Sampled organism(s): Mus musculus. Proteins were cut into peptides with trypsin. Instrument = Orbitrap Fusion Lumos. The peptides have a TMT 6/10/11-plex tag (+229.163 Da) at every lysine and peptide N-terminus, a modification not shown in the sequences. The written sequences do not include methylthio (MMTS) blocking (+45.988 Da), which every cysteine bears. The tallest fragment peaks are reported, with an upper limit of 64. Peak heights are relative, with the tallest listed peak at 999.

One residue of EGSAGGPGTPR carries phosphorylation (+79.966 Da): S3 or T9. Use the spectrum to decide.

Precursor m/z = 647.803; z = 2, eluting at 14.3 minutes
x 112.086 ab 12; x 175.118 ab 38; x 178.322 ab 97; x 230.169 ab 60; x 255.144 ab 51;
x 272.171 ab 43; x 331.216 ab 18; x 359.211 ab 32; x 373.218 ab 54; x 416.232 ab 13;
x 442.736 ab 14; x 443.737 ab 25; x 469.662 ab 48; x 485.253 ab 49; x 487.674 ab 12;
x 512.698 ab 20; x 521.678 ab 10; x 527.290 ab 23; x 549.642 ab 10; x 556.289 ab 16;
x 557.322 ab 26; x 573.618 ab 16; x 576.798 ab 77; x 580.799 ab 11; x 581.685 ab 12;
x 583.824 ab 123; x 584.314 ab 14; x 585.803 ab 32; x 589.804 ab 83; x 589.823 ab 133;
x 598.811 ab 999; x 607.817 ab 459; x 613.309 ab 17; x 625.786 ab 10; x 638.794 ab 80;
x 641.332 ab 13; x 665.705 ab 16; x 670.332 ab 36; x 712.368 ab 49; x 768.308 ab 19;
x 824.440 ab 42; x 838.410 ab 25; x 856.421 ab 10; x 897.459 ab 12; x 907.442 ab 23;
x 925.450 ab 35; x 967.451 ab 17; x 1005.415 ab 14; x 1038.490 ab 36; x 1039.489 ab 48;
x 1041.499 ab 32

The answer is S3, corresponding to EGS[+79.9663]AGGPGTPR. Supporting ion data: y_3 at 373.218, y_5 at 527.290 and y_8 at 712.368. Fit: S3, not T9.

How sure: confident
Peak labels: 112.086 is Imm-R-NH3, 175.118 is y_1, 230.169 is cleaved tag, 255.144 is y_2-NH3, 272.171 is y_2, 331.216 is a_1, 359.211 is b_1, 373.218 is y_3, 416.232 is b_2, 485.253 is b_3-H3PO4, 527.290 is y_5, 556.289 is b_4-H3PO4, 584.314 is y_6, 598.811 is p-H3PO4²⁺, 613.309 is b_5-H3PO4, 638.794 is p-H2O²⁺, 641.332 is y_7, 670.332 is b_6-H3PO4, 712.368 is y_8, 768.308 is b_6, 838.410 is y_10-H3PO4, 925.450 is b_9-H3PO4, 1005.415 is b_9-H2O